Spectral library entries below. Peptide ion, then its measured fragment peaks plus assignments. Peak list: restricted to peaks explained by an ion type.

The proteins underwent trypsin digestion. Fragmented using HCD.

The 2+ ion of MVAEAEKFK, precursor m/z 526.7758
  m/z=84.081, abundance=91, label=imm K-17
  m/z=104.052, abundance=130, label=imm M
  m/z=120.080, abundance=57, label=imm F
  m/z=129.102, abundance=211, label=y1-18
  m/z=130.086, abundance=98, label=y1-17
  m/z=147.112, abundance=131, label=y1
  m/z=171.112, abundance=32, label=internal VA
  m/z=201.087, abundance=77, label=internal AE
  m/z=203.121, abundance=912, label=a2
  m/z=231.116, abundance=388, label=b2
  m/z=272.125, abundance=48, label=internal AEA
  m/z=294.181, abundance=40, label=y2
  m/z=302.153, abundance=81, label=b3
  m/z=329.181, abundance=36, label=internal AEK
  m/z=411.722, abundance=77, label=y7^2
  m/z=422.275, abundance=64, label=y3
  m/z=461.258, abundance=51, label=y8^2
  m/z=551.317, abundance=42, label=y4
  m/z=622.354, abundance=161, label=y5
  m/z=751.397, abundance=163, label=y6
  m/z=822.436, abundance=999, label=y7
  m/z=921.504, abundance=156, label=y8
Match confidence: 0.99

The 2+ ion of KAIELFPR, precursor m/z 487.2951
  m/z=84.080, abundance=514, label=imm K-17
  m/z=86.096, abundance=999, label=imm L/I
  m/z=101.107, abundance=77, label=a1
  m/z=120.080, abundance=391, label=imm F
  m/z=175.118, abundance=370, label=y1
  m/z=183.113, abundance=157, label=b2-17
  m/z=200.139, abundance=132, label=b2
  m/z=255.144, abundance=175, label=y2-17
  m/z=272.172, abundance=97, label=y2
  m/z=419.238, abundance=242, label=y3
  m/z=478.783, abundance=221, label=p-17^2
  m/z=532.323, abundance=249, label=y4
  m/z=661.367, abundance=464, label=y5
  m/z=774.444, abundance=764, label=y6
  m/z=845.487, abundance=819, label=y7
Match confidence: 0.99

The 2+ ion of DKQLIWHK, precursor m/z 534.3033
  m/z=84.080, abundance=319, label=imm K-17
  m/z=86.096, abundance=406, label=imm L/I
  m/z=110.070, abundance=300, label=imm H
  m/z=129.101, abundance=999, label=y1-18
  m/z=130.085, abundance=206, label=y1-17
  m/z=147.112, abundance=590, label=y1
  m/z=159.090, abundance=69, label=imm W
  m/z=226.117, abundance=619, label=b2-18
  m/z=227.101, abundance=95, label=b2-17
  m/z=244.128, abundance=354, label=b2
  m/z=266.160, abundance=240, label=y2-18
  m/z=284.170, abundance=428, label=y2
  m/z=296.151, abundance=69, label=internal WH-28
  m/z=324.144, abundance=195, label=internal WH
  m/z=354.177, abundance=104, label=b3-18
  m/z=355.233, abundance=124, label=internal QLI
  m/z=372.186, abundance=355, label=b3
  m/z=404.230, abundance=159, label=y6-17^2
  m/z=437.227, abundance=108, label=internal IWH
  m/z=470.249, abundance=490, label=y3
  m/z=476.788, abundance=369, label=y7^2
  m/z=485.266, abundance=157, label=b4
  m/z=525.787, abundance=378, label=p-17^2
  m/z=583.334, abundance=412, label=y4
  m/z=598.347, abundance=98, label=b5
  m/z=696.411, abundance=591, label=y5
  m/z=784.427, abundance=212, label=b6
  m/z=807.450, abundance=364, label=y6-17
  m/z=824.470, abundance=542, label=y6
  m/z=921.495, abundance=182, label=b7
Match confidence: 0.99

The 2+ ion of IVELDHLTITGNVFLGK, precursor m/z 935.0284
  m/z=110.071, abundance=232, label=imm H
  m/z=120.081, abundance=387, label=imm F
  m/z=129.102, abundance=403, label=y1-18
  m/z=147.112, abundance=435, label=y1
  m/z=185.164, abundance=659, label=a2
  m/z=186.124, abundance=252, label=y2-18
  m/z=204.134, abundance=999, label=y2
  m/z=213.160, abundance=555, label=b2
  m/z=300.192, abundance=379, label=y3-17
  m/z=317.220, abundance=722, label=y3
  m/z=342.203, abundance=517, label=b3
  m/z=464.289, abundance=513, label=y4
  m/z=570.313, abundance=190, label=b5
  m/z=679.383, abundance=274, label=a6
  m/z=707.377, abundance=598, label=b6
  m/z=734.422, abundance=210, label=y7
  m/z=820.463, abundance=543, label=b7
  m/z=835.476, abundance=599, label=y8
  m/z=921.507, abundance=426, label=b8
  m/z=948.553, abundance=307, label=y9
  m/z=1016.590, abundance=524, label=b9-18
  m/z=1034.598, abundance=319, label=b9
  m/z=1049.606, abundance=844, label=y10
  m/z=1117.635, abundance=188, label=b10-18
  m/z=1162.677, abundance=457, label=y11
  m/z=1192.662, abundance=215, label=b11
  m/z=1299.758, abundance=190, label=y12
  m/z=1306.712, abundance=581, label=b12
  m/z=1405.769, abundance=421, label=b13
  m/z=1552.854, abundance=253, label=b14
  m/z=1553.848, abundance=409, label=b14 M+1
Match confidence: 0.99